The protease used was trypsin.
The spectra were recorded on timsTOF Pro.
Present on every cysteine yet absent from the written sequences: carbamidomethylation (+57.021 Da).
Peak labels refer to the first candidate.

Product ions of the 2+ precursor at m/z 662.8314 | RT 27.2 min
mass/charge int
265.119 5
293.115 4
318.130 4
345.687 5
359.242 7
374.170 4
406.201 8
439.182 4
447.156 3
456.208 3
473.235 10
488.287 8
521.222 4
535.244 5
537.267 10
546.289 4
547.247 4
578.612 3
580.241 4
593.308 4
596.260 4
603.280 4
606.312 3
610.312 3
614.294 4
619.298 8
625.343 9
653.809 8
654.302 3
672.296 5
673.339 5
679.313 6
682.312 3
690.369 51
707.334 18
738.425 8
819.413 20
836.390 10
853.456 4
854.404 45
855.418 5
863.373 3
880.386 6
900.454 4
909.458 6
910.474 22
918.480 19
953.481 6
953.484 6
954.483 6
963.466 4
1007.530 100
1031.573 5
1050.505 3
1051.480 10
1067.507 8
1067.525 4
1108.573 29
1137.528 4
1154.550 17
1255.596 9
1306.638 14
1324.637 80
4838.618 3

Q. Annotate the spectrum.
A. 359.242: y3 +LAR; 488.287: y4 +E; 625.343: y5 +H; 738.425: y6 +I; 853.456: y7 +D; 910.474: y8 +G; 1007.530: y9 +P; 1108.573: y10 +T; 318.130: b3 +SET; 610.312: y11-H2O 2+; 682.312: b7-H2O

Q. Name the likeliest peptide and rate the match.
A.
1) SETPGDIHELAR, 99%

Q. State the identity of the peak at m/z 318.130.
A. The signal at m/z 318.130 corresponds to b3, namely the first 3 residues (SET), charge 1+.

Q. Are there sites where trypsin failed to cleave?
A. There are none.

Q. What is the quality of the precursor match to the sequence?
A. The calculated m/z is 662.8282, so the error is +4.8 ppm.